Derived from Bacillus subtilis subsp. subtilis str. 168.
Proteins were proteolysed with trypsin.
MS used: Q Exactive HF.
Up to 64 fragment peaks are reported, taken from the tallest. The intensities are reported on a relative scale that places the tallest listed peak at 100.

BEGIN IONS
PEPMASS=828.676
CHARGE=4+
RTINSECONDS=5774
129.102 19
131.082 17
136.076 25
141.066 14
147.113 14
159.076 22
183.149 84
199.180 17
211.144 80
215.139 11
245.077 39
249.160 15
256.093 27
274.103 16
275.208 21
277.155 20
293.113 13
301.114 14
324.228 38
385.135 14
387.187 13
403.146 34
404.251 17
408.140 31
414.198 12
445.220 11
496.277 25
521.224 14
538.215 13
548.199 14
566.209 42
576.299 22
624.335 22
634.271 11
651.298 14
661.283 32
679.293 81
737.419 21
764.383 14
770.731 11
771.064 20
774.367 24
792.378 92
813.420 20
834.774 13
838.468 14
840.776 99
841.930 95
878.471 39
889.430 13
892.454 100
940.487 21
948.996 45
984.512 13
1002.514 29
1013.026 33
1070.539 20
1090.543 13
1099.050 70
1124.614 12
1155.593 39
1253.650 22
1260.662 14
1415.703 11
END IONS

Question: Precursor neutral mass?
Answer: 3310.675 Da, obtained as 4 × (m/z − 1.00728).

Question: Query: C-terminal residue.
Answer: It is lysine (K).

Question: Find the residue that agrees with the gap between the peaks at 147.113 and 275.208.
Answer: Gap of 128.095 observed, consistent with residue mass 128.095 for lysine (K).

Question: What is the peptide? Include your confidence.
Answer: GTDEYIIPIIGDGALTGGMALEALNHIGDEKK
Conf.: 99%

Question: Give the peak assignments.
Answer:
- 892.454: y17++
- 840.776: y25+++
- 841.930: y16++
- 792.378: b7+
- 183.149: int(IP-CO)
- 679.293: b6+
- 211.144: int(IP)
- 1099.050: y22++
- 948.996: y18++
- 566.209: b5+
- 878.471: y26+++
- 1155.593: y23++
- 245.077: int(DE)
- 324.228: int(IIP)
- 403.146: b4+
- 1013.026: y20++
- 661.283: b6-H2O+
- 408.140: int(DEY)
- 1002.514: b9+
- 256.093: b3-H2O+
- 496.277: int(PIIGD)
- 136.076: Imm-Y
- 774.367: b7-H2O+
- 576.299: y5+
- 159.076: b2+
- 1253.650: y11+
- 940.487: y8+
- 275.208: y2+
- 277.155: int(YI)
- 813.420: y15++
- 1070.539: y21++
- 771.064: y23+++ M+1
- 129.102: y1-H2O+
- 131.082: a2+
- 404.251: y3+
- 274.103: b3+
- 249.160: int(YI-CO)
- 385.135: b4-H2O+
- 521.224: int(DEYI)
- 548.199: b5-H2O+
- 1260.662: y25++
- 301.114: int(GDGA)
- 147.113: y1+
- 764.383: a7+
- 141.066: b2-H2O+
- 651.298: a6+
- 293.113: int(EY)
- 889.430: b8+
- 1090.543: y22-NH3++
- 538.215: a5+
- 984.512: y19++
- 1124.614: y10+
- 770.731: y23+++
- 1415.703: b14+
- 215.139: int(LT)

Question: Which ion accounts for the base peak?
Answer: The peak at m/z 892.454 comes from y17++, that is, the last 17 residues (TGGMALEALNHIGDEKK), charge 2+.

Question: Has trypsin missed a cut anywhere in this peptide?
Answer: missed=1; after K31.

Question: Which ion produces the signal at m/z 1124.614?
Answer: m/z 1124.614: y10+, the last 10 residues (ALNHIGDEKK), charge 1+.

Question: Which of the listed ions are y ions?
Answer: y1, y2, y3, y5, y8, y10, y11, y15, y16, y17, y18, y19, y20, y21, y22, y23, y25 and y26.